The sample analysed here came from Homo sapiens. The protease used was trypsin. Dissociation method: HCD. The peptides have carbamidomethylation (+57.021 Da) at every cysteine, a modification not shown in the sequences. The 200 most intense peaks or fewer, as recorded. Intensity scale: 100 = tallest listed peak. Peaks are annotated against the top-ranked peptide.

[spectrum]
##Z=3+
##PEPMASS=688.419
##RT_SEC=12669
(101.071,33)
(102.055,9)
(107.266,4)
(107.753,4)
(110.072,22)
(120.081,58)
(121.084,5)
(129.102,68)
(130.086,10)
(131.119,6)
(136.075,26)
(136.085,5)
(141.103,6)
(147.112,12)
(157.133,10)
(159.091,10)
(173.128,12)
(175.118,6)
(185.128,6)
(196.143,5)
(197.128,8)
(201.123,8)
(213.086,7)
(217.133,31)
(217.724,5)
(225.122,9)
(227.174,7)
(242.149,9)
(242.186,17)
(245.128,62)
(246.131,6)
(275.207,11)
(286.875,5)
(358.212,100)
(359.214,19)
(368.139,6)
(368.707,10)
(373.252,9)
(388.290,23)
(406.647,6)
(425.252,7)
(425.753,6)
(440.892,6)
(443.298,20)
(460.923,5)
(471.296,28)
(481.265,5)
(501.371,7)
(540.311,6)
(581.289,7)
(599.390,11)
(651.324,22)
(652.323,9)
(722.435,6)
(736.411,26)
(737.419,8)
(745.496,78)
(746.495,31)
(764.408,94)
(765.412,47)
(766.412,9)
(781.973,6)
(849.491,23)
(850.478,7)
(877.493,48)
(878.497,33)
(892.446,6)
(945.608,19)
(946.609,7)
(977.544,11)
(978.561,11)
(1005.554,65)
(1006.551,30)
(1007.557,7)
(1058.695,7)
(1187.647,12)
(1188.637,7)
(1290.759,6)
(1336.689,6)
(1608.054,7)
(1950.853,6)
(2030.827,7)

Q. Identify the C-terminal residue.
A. K (lysine).

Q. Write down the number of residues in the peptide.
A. It has 17 residues.

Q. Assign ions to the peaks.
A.
y1 +K: 147.112
y2 +K: 275.207
y3 +L: 388.290
y4 +L: 501.371
y6 +PF: 745.496
y6^2: 373.252
y8 +SI: 945.608
y9 +I: 1058.695
b5: 651.324
b6 +L: 764.408
b7 +L: 877.493
b8 +Q: 1005.554
y1-18: 129.102
y1-17: 130.086
b10-18: 1187.647
a6: 736.411
a7: 849.491
int(IPF): 358.212
int(IPFL): 471.296
int(PFLLK): 599.390
imm. Q: 101.071
imm. E: 102.055
imm. F: 120.081
imm. F 13C: 121.084
int(IPF) 13C: 359.214
b5 13C: 652.323
a6 13C: 737.419
y6 13C: 746.495
b6 13C: 765.412
b6 13C2: 766.412
b7 13C: 878.497
y8 13C: 946.609
b8 13C: 1006.551
b8 13C2: 1007.557

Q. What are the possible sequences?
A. FFREALLQISIPFLLKK
Probability: 99%